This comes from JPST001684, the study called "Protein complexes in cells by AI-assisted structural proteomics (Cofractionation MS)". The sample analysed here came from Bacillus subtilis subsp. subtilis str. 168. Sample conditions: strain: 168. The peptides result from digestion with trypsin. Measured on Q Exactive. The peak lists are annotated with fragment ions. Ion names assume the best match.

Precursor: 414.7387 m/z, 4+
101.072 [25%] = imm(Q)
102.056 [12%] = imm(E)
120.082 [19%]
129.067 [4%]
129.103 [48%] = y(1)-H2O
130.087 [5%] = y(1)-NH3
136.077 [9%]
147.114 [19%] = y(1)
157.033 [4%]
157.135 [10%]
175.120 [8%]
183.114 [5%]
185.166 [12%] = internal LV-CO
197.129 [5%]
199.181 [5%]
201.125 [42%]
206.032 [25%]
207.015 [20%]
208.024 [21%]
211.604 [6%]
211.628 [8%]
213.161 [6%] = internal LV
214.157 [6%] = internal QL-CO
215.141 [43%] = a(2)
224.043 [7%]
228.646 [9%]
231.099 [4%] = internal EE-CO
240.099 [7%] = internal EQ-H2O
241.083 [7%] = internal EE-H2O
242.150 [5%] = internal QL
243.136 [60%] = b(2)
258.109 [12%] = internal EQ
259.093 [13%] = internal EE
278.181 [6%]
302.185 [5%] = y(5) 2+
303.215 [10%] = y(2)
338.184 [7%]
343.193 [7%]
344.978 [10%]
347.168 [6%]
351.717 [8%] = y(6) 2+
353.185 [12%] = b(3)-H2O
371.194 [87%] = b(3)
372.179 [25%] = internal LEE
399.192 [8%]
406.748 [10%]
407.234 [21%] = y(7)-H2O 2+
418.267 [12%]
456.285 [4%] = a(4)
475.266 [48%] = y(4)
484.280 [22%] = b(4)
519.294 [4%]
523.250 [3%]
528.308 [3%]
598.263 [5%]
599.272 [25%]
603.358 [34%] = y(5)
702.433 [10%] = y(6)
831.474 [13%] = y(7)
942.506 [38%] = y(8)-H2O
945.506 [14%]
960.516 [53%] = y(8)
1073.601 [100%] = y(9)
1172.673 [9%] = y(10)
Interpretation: IEQLVLEEVKGDRK
Conf.: 99%
Theoretical neutral mass: 1654.9254 Da; Mass error: +0.2 ppm; Intensity explained: 70%; Source protein: Ferredoxin--NADP reductase 2 (yumC, O05268); Residues: 221-234; Taxon: Bacillus subtilis; Observed mass: 1654.926 Da; Order not shown by the fragments: I1-E2, G11-D12